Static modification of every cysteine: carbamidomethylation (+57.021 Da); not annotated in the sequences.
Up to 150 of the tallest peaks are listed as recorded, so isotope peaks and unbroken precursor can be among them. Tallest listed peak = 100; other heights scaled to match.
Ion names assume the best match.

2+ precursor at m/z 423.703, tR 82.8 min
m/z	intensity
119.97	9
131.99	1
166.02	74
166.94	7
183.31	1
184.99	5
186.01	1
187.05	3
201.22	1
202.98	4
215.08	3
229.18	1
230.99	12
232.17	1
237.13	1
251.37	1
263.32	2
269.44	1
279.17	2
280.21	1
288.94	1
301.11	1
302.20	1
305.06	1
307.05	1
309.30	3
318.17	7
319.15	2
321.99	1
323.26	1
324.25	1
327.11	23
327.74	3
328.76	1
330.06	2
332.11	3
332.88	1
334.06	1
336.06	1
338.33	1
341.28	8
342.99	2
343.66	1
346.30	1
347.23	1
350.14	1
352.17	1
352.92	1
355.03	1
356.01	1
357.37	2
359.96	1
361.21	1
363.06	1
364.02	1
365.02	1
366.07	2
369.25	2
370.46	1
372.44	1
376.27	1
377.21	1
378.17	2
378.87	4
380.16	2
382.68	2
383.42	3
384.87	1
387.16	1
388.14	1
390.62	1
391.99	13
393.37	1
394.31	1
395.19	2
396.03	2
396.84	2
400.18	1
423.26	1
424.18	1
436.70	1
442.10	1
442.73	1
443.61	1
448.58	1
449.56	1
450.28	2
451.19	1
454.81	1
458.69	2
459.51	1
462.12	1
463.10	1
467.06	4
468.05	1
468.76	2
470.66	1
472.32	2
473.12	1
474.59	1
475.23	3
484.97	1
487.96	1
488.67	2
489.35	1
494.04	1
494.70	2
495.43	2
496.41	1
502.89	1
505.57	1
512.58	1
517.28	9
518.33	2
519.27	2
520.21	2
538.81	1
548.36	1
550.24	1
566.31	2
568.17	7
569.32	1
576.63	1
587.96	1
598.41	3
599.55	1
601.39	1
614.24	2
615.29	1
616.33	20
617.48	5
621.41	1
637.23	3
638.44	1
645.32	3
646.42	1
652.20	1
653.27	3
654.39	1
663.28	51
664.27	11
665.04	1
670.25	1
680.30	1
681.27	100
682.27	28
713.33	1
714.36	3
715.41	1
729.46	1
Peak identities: 119.97 is immonium F, 166.02 is y1, 202.98 is a2, 230.99 is b2, 341.28 is b6^2+, 467.06 is b4, 468.05 is b4 isotope, 517.28 is y4, 518.33 is y4 isotope, 568.17 is b5, 569.32 is b5 isotope, 616.33 is y5, 617.48 is y5 isotope, 653.27 is a6, 663.28 is b6-H2O, 664.27 is b6-H2O isotope, 681.27 is b6, 682.27 is b6 isotope
Rank 1: DDVHTLF [99%]
Modified residues: none
Formula: C38H55N9O13
Theoretical neutral mass: 845.3919 Da
Intensity explained: 60%
Species: Schizosaccharomyces pombe
Neutral mass: 845.391 Da
Order taken from the database: none

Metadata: The sample derives from Schizosaccharomyces pombe OY26. Conditions of this sample: strain: oy26; material: whole cell lysate; extract: in-gel digest with AspN. Protease for the digest: Asp-N. For these measurements the instrument was LTQ Orbitrap Elite and fragmentation was done by CID. The fragment scans are low resolution (about ±0.5 m/z).